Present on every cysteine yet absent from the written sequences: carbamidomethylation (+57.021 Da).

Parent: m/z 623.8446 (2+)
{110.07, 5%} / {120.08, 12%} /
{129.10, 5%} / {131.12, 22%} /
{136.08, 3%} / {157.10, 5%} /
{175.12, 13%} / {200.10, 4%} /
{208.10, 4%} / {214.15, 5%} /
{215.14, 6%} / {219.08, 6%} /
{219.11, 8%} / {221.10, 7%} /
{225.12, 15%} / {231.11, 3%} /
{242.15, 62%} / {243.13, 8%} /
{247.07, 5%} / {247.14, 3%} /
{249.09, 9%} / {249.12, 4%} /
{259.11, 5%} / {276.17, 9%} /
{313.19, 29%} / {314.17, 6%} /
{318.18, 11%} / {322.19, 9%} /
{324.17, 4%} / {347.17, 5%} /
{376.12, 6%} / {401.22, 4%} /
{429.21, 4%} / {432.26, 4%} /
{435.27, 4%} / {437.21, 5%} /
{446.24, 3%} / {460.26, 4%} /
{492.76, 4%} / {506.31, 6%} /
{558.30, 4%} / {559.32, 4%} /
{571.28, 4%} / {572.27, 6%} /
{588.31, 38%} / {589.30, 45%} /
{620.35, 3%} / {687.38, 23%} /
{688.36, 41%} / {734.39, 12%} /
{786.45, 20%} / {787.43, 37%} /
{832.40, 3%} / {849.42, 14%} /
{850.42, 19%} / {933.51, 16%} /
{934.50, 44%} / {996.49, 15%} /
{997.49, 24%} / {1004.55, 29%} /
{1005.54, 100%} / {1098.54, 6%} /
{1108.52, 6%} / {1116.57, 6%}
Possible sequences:
1) LQAFVVPSQ(+0.98)TR, probability 95%
Theoretical neutral mass: 1245.6717 Da; Mass error: +2.3 ppm; Intensity explained: 56%; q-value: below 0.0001; Residues the ladder does not order: L1-Q2, P7-Q9
Peak annotations:
{110.07, 5%} "unknown" / {120.08, 12%} "immonium F" /
{129.10, 5%} "unknown" / {131.12, 22%} "unknown" /
{136.08, 3%} "unknown" / {157.10, 5%} "unknown" /
{175.12, 13%} "y1" / {200.10, 4%} "int. QA" /
{208.10, 4%} "unknown" / {214.15, 5%} "a2" /
{215.14, 6%} "unknown" / {219.08, 6%} "unknown" /
{219.11, 8%} "int. AF" / {221.10, 7%} "unknown" /
{225.12, 15%} "b2-NH3" / {231.11, 3%} "unknown" /
{242.15, 62%} "b2" / {243.13, 8%} "unknown" /
{247.07, 5%} "unknown" / {247.14, 3%} "int. FV" /
{249.09, 9%} "unknown" / {249.12, 4%} "unknown" /
{259.11, 5%} "unknown" / {276.17, 9%} "y2" /
{313.19, 29%} "b3" / {314.17, 6%} "unknown" /
{318.18, 11%} "int. AFV" / {322.19, 9%} "unknown" /
{324.17, 4%} "unknown" / {347.17, 5%} "int. QAF" /
{376.12, 6%} "unknown" / {401.22, 4%} "unknown" /
{429.21, 4%} "unknown" / {432.26, 4%} "a4" /
{435.27, 4%} "unknown" / {437.21, 5%} "unknown" /
{446.24, 3%} "int. QAFV" / {460.26, 4%} "b4" /
{492.76, 4%} "unknown" / {506.31, 6%} "unknown" /
{558.30, 4%} "y10-H2O(2+)" / {559.32, 4%} "b5" /
{571.28, 4%} "y5-H2O" / {572.27, 6%} "y5-NH3" /
{588.31, 38%} "unknown" / {589.30, 45%} "y5" /
{620.35, 3%} "unknown" / {687.38, 23%} "unknown" /
{688.36, 41%} "y6" / {734.39, 12%} "unknown" /
{786.45, 20%} "unknown" / {787.43, 37%} "y7" /
{832.40, 3%} "unknown" / {849.42, 14%} "unknown" /
{850.42, 19%} "unknown" / {933.51, 16%} "unknown" /
{934.50, 44%} "y8" / {996.49, 15%} "unknown" /
{997.49, 24%} "unknown" / {1004.55, 29%} "unknown" /
{1005.54, 100%} "y9" / {1098.54, 6%} "unknown" /
{1108.52, 6%} "unknown" / {1116.57, 6%} "y10-NH3"

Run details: The biological material was derived from Prevotella intermedia ATCC 25611 = DSM 20706. The sample: strain: ATCC 25611. Digestion enzyme: trypsin. Acquisition was done on Orbitrap Fusion Lumos.